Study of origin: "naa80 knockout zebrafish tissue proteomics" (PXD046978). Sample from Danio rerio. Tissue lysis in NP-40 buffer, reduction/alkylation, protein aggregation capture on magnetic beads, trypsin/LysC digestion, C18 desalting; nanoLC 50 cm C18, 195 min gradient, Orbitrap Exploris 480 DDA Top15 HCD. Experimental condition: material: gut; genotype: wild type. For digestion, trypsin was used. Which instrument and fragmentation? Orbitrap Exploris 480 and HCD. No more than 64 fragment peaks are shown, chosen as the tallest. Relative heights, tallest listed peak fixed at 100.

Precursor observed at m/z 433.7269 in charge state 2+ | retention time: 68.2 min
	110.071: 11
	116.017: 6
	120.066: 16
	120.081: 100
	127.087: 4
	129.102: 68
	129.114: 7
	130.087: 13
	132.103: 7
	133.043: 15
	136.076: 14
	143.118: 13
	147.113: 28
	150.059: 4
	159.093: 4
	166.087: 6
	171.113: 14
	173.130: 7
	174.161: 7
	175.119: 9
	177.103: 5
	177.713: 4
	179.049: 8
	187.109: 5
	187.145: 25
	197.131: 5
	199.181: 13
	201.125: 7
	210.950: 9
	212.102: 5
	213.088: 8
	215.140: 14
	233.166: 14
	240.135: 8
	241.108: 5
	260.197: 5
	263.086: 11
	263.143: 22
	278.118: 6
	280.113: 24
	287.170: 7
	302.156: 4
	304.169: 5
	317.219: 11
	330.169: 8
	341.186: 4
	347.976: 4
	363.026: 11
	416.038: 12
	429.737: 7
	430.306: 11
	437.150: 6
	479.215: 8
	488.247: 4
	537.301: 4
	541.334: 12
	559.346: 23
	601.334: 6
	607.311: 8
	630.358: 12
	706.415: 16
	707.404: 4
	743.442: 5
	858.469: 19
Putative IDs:
#1 C(cam)FELGLK (99%)
Theoretical neutral mass: 865.4368 Da
Matched intensity: 43%
Cleavages seen: 6 of 6
Protein: Complement component C9 (c9, B8A565)
Observed mass: 865.439 Da
Assignments:
147.113 → y1+ +K
260.197 → y2+ +L
317.219 → y3+ +G
430.306 → y4+ +L
559.346 → y5+ +E
706.415 → y6+ +F
437.150 → b3+ +C(cam)FE
129.102 → y1-H2O+
130.087 → y1-NH3+
541.334 → y5-H2O+
133.043 → a1+
280.113 → a2+
120.081 → immonium F